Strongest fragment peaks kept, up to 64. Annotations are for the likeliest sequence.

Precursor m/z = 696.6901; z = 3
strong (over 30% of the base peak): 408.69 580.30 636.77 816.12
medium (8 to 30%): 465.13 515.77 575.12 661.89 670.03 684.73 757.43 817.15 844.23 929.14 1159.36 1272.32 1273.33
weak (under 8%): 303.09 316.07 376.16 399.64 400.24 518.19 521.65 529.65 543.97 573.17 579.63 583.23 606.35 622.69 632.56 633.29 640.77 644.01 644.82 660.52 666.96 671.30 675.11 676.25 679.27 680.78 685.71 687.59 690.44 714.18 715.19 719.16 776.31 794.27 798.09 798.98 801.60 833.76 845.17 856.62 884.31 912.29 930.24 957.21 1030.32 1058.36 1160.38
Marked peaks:
303.09	y2 +QR
518.19	y4 +SQ
575.12	y5 +G
661.89	y6 +S
719.16	y7 +G
816.12	y8 +P
408.69	y8++
929.14	y9 +L
465.13	y9++
1058.36	y10 +E
529.65	y10++
622.69	y11++ +W
715.19	b5
844.23	b6 +E
1030.32	b7 +W
515.77	b7++
1159.36	b8 +E
580.30	b8++
1272.32	b9 +L
636.77	b9++
757.43	b12++ +PGS
957.21	b16++
817.15	y8 iso1
845.17	b6 iso1
930.24	y9 iso1
1160.38	b8 iso1
1273.33	b9 iso1
Suggested sequence: (tmt)-SLGEVEWELPGSGSQQR
Estimated probability: 99%
Cleavages seen: 11 of 16
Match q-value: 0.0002
Stretches of unproven order: S1-V5, S14-Q15

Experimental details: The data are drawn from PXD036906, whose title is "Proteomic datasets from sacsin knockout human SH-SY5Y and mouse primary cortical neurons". The sample was taken from Mus musculus. The digest was prepared with trypsin. Ion dissociation was performed by CID. Fragment m/z values are accurate only to about 0.5.